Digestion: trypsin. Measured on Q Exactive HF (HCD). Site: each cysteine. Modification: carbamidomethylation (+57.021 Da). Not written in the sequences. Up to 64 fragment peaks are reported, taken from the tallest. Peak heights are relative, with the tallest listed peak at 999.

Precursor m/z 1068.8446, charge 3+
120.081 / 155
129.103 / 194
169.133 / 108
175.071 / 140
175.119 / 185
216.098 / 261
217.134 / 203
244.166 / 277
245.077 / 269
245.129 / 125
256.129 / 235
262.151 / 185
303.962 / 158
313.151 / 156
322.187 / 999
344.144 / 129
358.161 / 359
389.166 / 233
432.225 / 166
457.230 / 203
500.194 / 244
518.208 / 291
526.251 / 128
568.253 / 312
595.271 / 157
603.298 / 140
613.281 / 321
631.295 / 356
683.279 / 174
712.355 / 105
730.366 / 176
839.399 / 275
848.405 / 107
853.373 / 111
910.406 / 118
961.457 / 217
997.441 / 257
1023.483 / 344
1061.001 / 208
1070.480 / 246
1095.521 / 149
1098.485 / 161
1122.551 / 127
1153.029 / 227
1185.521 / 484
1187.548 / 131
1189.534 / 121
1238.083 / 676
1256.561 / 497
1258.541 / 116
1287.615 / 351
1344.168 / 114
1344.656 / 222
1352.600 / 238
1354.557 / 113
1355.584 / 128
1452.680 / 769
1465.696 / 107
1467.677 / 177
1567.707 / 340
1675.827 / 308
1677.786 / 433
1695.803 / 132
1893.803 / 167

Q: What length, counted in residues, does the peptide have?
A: 29 residues in total.

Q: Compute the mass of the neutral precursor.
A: Result 3203.512 Da; calc: (m/z − 1.00728) × 3.

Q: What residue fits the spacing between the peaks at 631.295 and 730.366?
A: Delta = 99.071; match: valine (V) (residue mass 99.068).

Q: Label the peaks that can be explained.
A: 175.119 = y1 | 322.187 = y2 | 568.253 = y4 | 683.279 = y5 | 910.406 = y7 | 997.441 = y8 | 1098.485 = y9 | 1185.521 = y10 | 1256.561 = y11 | 1452.680 = y13 | 1567.707 = y14 | 1695.803 = y15 | 848.405 = y15^2 | 1095.521 = y19^2 | 1153.029 = y20^2 | 1238.083 = y22^2 | 1287.615 = y23^2 | 1344.168 = y24^2 | 175.071 = b2 | 389.166 = b4 | 518.208 = b5 | 631.295 = b6 | 730.366 = b7 | 1677.786 = y15-H2O | 839.399 = y15-H2O^2 | 961.457 = y17-H2O^2 | 256.129 = b3-H2O | 500.194 = b5-H2O | 613.281 = b6-H2O | 712.355 = b7-H2O | 603.298 = a6 | 245.077 = internal DE | 344.144 = internal VDE | 358.161 = internal DEL | 457.230 = internal VDEL | 120.081 = immonium F

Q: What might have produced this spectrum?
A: SSVDELVGIDYSLMKDPVASTSNLDMDFR
Match probability: 99%

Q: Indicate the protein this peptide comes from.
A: Phospholipid transfer protein (PLTP, P55058), residues 207 to 235.

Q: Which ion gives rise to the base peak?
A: You are looking at y2 at m/z 322.187, which corresponds to the last 2 residues (FR), charge 1+.

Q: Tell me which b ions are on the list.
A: b2, b4, b5, b6 and b7.